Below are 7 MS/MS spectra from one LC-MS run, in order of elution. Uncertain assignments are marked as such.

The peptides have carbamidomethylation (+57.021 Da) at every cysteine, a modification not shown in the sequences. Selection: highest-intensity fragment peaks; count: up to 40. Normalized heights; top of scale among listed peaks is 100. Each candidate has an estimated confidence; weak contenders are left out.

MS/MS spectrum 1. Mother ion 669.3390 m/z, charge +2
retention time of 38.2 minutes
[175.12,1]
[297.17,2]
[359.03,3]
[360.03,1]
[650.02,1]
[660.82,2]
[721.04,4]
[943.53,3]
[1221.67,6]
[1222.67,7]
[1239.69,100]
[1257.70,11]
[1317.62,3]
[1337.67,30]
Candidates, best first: unidentified

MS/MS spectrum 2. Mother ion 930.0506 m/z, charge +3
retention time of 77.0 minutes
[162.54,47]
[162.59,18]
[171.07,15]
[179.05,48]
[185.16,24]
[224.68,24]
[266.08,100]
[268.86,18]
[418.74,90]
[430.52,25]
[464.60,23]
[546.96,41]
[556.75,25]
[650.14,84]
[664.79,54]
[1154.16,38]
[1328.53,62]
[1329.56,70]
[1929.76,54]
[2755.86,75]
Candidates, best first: unassigned

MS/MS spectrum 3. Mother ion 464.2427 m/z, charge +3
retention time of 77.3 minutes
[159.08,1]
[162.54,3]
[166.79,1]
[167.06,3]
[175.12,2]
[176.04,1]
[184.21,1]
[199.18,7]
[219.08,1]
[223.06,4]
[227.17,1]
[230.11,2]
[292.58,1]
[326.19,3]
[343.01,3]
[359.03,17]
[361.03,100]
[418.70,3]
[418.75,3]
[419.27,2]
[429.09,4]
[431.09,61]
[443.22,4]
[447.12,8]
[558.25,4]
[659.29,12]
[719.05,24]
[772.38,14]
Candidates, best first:
  LLSAAYITDHMR [very high]
Mods: none
Protein: Myc-associated zinc finger protein (mazb, A0A6P6L360)
Residues whose order the peaks leave open: S3-Y6, H10-M11
Ion assignments:
- 175.12: y1
- 199.18: a2
- 227.17: b2
- 443.22: y3
- 558.25: y4
- 659.29: y5
- 772.38: y6

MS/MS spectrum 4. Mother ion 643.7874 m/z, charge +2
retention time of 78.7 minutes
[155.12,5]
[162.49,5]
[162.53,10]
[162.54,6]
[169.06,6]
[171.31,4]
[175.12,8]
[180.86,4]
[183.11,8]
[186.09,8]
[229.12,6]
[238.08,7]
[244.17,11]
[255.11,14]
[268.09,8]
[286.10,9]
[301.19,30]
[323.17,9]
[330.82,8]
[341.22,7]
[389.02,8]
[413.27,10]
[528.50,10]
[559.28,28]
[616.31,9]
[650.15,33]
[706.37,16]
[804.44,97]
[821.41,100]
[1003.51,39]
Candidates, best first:
  ANS(ph)LDELYGPK [very high]
Mods: phosphorylation on S3
Protein: T-lymphoma invasion and metastasis-inducing protein 1-like isoform X1 (LOC113114726, A0A6P6QVD4)
Residues whose order the peaks leave open: A1-N2, S3-L4, E6-Y8, P10-K11
Ion assignments:
- 169.06: b2-NH3
- 186.09: b2
- 229.12: internal LD
- 244.17: y2
- 255.11: b3-H3PO4
- 301.19: y3
- 559.28: y10-H3PO4++
- 706.37: y6
- 821.41: y7
- 1003.51: y9-H3PO4

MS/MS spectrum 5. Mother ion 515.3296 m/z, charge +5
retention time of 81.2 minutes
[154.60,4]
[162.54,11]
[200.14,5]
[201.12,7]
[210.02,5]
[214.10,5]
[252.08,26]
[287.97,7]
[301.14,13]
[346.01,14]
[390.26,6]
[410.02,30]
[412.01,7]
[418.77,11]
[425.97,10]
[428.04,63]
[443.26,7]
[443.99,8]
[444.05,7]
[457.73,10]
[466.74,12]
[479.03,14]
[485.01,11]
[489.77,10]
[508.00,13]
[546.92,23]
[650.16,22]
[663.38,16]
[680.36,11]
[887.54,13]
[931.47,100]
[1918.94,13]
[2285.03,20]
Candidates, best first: unidentified

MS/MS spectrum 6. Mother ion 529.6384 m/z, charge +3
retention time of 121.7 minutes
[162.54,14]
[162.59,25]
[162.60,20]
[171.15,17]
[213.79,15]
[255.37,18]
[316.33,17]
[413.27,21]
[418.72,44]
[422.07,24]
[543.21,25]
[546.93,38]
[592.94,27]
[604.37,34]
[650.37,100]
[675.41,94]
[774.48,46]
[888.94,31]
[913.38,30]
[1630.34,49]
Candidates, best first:
  VVEGLESVVASTGLVK [low]
Ion assignments:
- 171.15: a2
- 604.37: y6
- 675.41: y7
- 774.48: y8

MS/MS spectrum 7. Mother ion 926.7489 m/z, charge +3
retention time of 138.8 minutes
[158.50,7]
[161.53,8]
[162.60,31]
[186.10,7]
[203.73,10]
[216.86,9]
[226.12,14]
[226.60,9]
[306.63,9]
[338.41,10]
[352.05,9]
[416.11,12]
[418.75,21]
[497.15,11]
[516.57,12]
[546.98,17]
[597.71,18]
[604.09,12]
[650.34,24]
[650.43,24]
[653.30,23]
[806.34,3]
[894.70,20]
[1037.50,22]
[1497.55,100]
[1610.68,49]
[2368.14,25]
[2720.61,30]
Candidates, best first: no peptide assigned

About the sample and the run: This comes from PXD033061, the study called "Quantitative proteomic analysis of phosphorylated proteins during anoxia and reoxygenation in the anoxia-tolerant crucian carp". Sample from Carassius carassius. The sample: material: brain; extract: phosphopeptides (TiO2 enrichment). Proteolysis was carried out with trypsin. Recorded on Q Exactive.